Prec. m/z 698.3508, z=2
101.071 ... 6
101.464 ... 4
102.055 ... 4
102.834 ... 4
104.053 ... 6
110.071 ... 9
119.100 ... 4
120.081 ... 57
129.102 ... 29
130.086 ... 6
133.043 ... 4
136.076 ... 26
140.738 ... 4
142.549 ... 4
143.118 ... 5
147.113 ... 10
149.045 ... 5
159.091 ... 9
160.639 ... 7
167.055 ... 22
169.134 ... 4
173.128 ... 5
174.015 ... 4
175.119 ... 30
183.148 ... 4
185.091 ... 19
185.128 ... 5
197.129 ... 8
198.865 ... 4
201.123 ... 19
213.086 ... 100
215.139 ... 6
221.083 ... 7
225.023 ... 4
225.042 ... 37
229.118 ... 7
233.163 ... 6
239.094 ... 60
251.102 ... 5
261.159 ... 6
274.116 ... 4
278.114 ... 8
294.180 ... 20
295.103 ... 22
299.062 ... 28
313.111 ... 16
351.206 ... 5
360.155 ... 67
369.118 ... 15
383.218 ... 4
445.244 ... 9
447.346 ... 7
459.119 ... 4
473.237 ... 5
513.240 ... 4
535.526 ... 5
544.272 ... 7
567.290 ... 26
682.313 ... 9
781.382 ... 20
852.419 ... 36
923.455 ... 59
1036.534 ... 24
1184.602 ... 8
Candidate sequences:
  PDFLAAVDSWFK (99%)
Formula: C68H94N14O18 | Mass error: -0.0 ppm | Share of listed intensity explained: 55% | Backbone bonds with an ion: 9 of 11 | Protein: Beta-galactosidase-1-like protein (GLB1L, Q6UWU2) | Species: Homo sapiens | Observed mass: 1394.687 Da
Fragment ions: Imm-F (120.08), y1-H2O (129.10), y1-NH3 (130.09), y1 (147.11), Imm-W (159.09), a2 (185.09), LA internal (185.13), b2 (213.09), FL-CO internal (233.16), FL internal (261.16), SW internal (274.12), y2 (294.18), b3 (360.16), a4 (445.24), b4 (473.24), b5 (544.27), y4 (567.29), y5 (682.31), y6 (781.38), y7 (852.42), y8 (923.46), y9 (1036.53)

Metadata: The sample comes from Homo sapiens. Sample details: material: ejaculated spermatozoa. Tandem mass spectra were obtained by HCD.